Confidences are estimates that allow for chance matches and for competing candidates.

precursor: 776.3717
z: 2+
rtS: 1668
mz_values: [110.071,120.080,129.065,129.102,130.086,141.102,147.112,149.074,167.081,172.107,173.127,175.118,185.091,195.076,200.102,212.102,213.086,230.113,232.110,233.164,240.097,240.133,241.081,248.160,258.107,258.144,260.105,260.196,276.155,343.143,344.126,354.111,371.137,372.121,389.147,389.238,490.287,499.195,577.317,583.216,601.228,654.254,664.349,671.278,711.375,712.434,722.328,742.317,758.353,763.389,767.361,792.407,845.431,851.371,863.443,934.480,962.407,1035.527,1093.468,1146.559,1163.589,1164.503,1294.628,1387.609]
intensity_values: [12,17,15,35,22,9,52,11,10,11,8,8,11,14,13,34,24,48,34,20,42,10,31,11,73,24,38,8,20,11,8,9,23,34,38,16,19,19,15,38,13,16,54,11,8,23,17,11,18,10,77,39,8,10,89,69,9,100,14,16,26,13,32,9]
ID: QEMQTAAQSSTLEK, probability 0.99
PTMs: none; Molecular formula: C62H106N18O26S; Theoretical neutral mass: 1550.7246 Da; Mass error: +2.7 ppm; Share of listed intensity explained: 73%; Cleavages seen: 12 of 13; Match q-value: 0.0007; Peptide ends: one end was not made by the enzyme; Order taken from the database: Q1-E2
Fragment annotation: 129.10 = y1-H2O+ | 130.09 = y1-NH3+ | 147.11 = y1+ | 172.11 = internal AQ-CO | 200.10 = internal AQ | 230.11 = a2+ | 232.11 = internal MQ-CO | 240.10 = b2-H2O+ | 241.08 = b2-NH3+ | 258.11 = b2+ | 258.14 = y2-H2O+ | 260.11 = internal MQ | 276.16 = y2+ | 371.14 = b3-H2O+ | 372.12 = b3-NH3+ | 389.15 = b3+ | 389.24 = y3+ | 490.29 = y4+ | 499.20 = b4-H2O+ | 577.32 = y5+ | 601.23 = b5-NH3+ | 664.35 = y6+ | 671.28 = b6-H2O+ | 742.32 = b7-H2O+ | 767.36 = prec-H2O++ | 792.41 = y7+ | 845.43 = y8-H2O+ | 863.44 = y8+ | 934.48 = y9+ | 1035.53 = y10+ | 1146.56 = y11-NH3+ | 1163.59 = y11+ | 1294.63 = y12+ | 1387.61 = b13-H2O+

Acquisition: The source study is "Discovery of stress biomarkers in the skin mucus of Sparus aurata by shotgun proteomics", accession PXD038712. Biological source: Sparus aurata. Recorded for this sample: material: skin mucus; treatment: hypoxia. For digestion, trypsin was used. For these measurements the instrument was Q Exactive.